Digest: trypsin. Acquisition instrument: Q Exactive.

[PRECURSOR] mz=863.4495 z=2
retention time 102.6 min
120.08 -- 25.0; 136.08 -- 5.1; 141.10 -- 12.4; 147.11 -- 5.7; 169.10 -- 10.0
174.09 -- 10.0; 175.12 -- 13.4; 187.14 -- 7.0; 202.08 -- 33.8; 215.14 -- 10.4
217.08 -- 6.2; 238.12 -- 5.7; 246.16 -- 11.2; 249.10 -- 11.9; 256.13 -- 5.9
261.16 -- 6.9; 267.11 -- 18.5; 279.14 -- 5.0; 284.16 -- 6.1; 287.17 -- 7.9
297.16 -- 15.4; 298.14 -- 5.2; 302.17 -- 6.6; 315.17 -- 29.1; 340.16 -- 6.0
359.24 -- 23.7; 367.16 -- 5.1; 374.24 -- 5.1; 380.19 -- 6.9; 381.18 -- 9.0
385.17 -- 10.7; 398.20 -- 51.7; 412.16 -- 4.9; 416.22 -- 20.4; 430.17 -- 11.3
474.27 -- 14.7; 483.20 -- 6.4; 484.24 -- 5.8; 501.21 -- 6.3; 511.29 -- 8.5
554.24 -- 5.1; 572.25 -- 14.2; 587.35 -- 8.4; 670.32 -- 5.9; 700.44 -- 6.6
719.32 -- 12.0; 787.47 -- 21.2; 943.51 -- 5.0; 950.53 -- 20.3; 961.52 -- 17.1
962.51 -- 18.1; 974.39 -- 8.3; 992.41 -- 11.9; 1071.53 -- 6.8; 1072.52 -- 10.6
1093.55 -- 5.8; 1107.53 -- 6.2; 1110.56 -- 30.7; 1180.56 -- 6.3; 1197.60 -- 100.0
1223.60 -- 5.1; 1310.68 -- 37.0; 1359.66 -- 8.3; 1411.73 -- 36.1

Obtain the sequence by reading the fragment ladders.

A neutral mass of 1724.884 Da follows from the precursor at m/z 863.4495 with charge 2+.

In the y series, reading runs from the C-terminus and begins at water plus a proton (19.018):
y1 175.12: +156.10 = R
y2 246.16: +71.04 = A
y3 359.24: +113.08 = L/I
y4 474.27: +115.03 = D
y5 587.35: +113.08 = L/I
y6 700.44: +113.09 = L/I
y7 787.47: +87.03 = S
y8 950.53: +163.06 = Y
y9 1110.56: +160.03 = C(+57.02)
y10 1197.60: +87.04 = S
y11 1310.68: +113.08 = L/I
y12 1411.73: +101.05 = T
Remainder from the last y ion to MH+: 314.16 = a gap, perhaps K + W

b ions: N-terminus first, starting mass one proton (1.007):
b2 202.08: +201.07 = a gap, perhaps N + S
b3 315.17: +113.09 = L/I
b4 416.22: +101.05 = T

That gives <201.07>LTLSC(+57.02)YSLLDLAR; these steps do not settle the rest. Each L may be isoleucine.

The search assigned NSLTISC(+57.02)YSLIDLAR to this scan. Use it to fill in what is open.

Gap 201.07 -> NS (201.075)
Total: 1724.877 Da calculated, 1724.884 Da from the precursor.

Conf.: 0.99
Annotation:
* 175.12 = y1
* 246.16 = y2
* 359.24 = y3
* 474.27 = y4
* 587.35 = y5
* 700.44 = y6
* 787.47 = y7
* 950.53 = y8
* 1110.56 = y9
* 1197.60 = y10
* 1310.68 = y11
* 1411.73 = y12
* 202.08 = b2
* 315.17 = b3
* 416.22 = b4
* 297.16 = b3-H2O
* 298.14 = b3-NH3
* 398.20 = b4-H2O
* 511.29 = b5-H2O
* 174.09 = a2
* 287.17 = a3
* 187.14 = internal LT-CO
* 215.14 = internal LT
* 284.16 = internal SLT-H2O
* 302.17 = internal SLT
* 136.08 = imm. Y
Likely co-fragmented peptide: EHYAAFESGLQAPASEVWLHEMPGGQFTNLK/4 at m/z 861.91, with y1 147.11, b2 267.11, y3 374.24, b3 430.17, b4 501.21, b5 572.25, b6 719.32, y9 961.52